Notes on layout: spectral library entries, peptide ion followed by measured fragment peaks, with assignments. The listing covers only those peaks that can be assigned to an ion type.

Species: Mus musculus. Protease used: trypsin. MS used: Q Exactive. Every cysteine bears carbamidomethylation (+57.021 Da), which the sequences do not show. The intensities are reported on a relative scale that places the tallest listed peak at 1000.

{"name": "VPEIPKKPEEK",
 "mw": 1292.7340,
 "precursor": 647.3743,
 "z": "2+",
 "data": [[169.134, 189, "a2"], [197.129, 134, "b2"], [199.109, 151, "internal PE-28"], [226.156, 132, "internal PK"], [227.103, 721, "internal PE"], [258.146, 162, "y2-18"], [276.156, 159, "y2"], [326.172, 383, "b3"], [340.187, 182, "internal PEI"], [411.261, 177, "a4"], [439.254, 130, "b4"], [502.253, 514, "y4"], [597.842, 678, "y10^2+"], [855.495, 1000, "y7"]]}
Estimated probability: 99%

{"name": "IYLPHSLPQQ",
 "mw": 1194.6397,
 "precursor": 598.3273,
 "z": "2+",
 "data": [[130.050, 326, "y1-17"], [136.076, 542, "immonium Y"], [147.077, 308, "y1"], [207.124, 96, "internal PH-28"], [226.119, 388, "internal PQ"], [235.119, 461, "internal PH"], [249.160, 1000, "a2"], [257.125, 145, "y2-18"], [258.109, 120, "y2-17"], [277.155, 514, "b2"], [304.141, 159, "internal PHS-18"], [322.151, 110, "internal PHS"], [338.182, 92, "internal HSL"], [348.203, 75, "internal LPH"], [355.162, 435, "y3-17"], [372.188, 567, "y3"], [390.237, 42, "b3"], [435.236, 345, "internal LPHS"], [485.272, 38, "y4"], [660.347, 113, "internal PHSLPQ"], [683.390, 93, "a6"], [693.374, 228, "b6-18"], [709.362, 87, "y6"], [711.382, 263, "b6"], [796.473, 77, "a7"], [806.412, 107, "y7"], [806.464, 92, "b7-18"], [824.468, 213, "b7"], [902.475, 38, "y8-17"], [919.498, 122, "y8"]]}
Estimated probability: 99%

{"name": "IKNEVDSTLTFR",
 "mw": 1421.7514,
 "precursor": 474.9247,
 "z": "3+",
 "data": [[158.093, 60, "y1-17"], [175.119, 312, "y1"], [187.144, 176, "internal TL-28"], [197.129, 120, "internal TL-18"], [215.139, 106, "internal TL"], [216.098, 64, "internal NE-28"], [221.129, 117, "internal TF-28"], [226.082, 61, "internal NE-18"], [242.186, 119, "b2"], [244.093, 156, "internal NE"], [249.124, 63, "internal TF"], [305.161, 119, "y2-17"], [322.187, 230, "y2"], [343.162, 93, "internal NEV"], [406.209, 68, "y3-17"], [423.235, 1000, "y3"], [485.271, 90, "b4"], [518.308, 108, "y4-18"], [536.319, 764, "y4"], [637.368, 233, "y5"], [699.365, 78, "b6"], [724.399, 279, "y6"], [821.418, 69, "y7-18"], [839.426, 209, "y7"]]}
Estimated probability: 99%

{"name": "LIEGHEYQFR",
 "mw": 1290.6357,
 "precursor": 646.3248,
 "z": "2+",
 "data": [[136.076, 58, "immonium Y"], [175.119, 178, "y1"], [195.087, 71, "internal GH"], [199.181, 729, "a2"], [227.175, 232, "b2"], [306.120, 66, "internal EGH-18"], [322.188, 72, "y2"], [324.131, 150, "internal EGH"], [440.209, 270, "y6^2+"], [450.246, 78, "y3"], [468.719, 281, "y7^2+"], [524.236, 413, "y8-18^2+"], [533.241, 294, "y8^2+"], [589.783, 149, "y9^2+"], [613.309, 517, "y4"], [742.351, 833, "y5"], [879.409, 223, "y6"], [936.433, 703, "y7"], [1047.465, 197, "y8-18"], [1065.473, 1000, "y8"]]}
Estimated probability: 99%

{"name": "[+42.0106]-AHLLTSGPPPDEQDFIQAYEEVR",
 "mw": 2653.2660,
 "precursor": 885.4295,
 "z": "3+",
 "data": [[136.076, 187, "immonium Y"], [175.119, 223, "y1"], [229.118, 157, "internal EV"], [242.150, 207, "internal IQ"], [251.114, 640, "b2"], [364.199, 269, "b3"], [403.230, 238, "y3"], [477.282, 920, "b4"], [532.273, 191, "y4"], [695.339, 676, "y5"], [704.367, 227, "b7-18"], [722.382, 246, "b7"], [766.370, 564, "y6"], [894.432, 1000, "y7"], [1154.587, 281, "y9"]]}
Estimated probability: 99%

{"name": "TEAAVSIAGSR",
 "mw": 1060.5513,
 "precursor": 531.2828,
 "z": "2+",
 "data": [[145.061, 38, "internal GS"], [175.119, 109, "y1"], [216.098, 71, "internal AGS"], [245.125, 28, "y2-17"], [262.151, 100, "y2"], [329.182, 28, "internal AAVS"], [355.161, 213, "b4-18"], [373.171, 35, "b4"], [503.294, 119, "y5"], [572.314, 36, "y6-18"], [573.300, 43, "y6-17"], [590.325, 978, "y6"], [671.380, 48, "y7-18"], [689.393, 1000, "y7"]]}
Estimated probability: 99%